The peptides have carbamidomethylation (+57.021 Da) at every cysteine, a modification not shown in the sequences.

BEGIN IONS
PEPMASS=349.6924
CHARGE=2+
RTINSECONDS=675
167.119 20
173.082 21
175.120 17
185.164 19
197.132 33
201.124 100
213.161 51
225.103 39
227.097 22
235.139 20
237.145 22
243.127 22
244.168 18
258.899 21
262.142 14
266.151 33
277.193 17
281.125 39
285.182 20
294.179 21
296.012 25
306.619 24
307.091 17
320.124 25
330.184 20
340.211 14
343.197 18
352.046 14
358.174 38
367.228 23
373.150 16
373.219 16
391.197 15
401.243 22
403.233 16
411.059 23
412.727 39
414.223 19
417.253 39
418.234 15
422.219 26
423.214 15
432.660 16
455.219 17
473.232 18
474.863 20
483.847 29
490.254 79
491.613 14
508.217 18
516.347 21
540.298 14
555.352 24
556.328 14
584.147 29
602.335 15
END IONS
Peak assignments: {"y2 +PK": 244.168, "y6": 556.328, "b6": 455.219}
Best hit: AAPAGSPK 0.90
Modified residues: none; Calculated mass: 697.3759 Da; Error: -8.1 ppm; Matched intensity: 4%; Cleavages seen: 2 of 7; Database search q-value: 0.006

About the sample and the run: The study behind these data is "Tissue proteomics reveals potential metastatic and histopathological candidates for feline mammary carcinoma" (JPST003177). Cleaved with trypsin.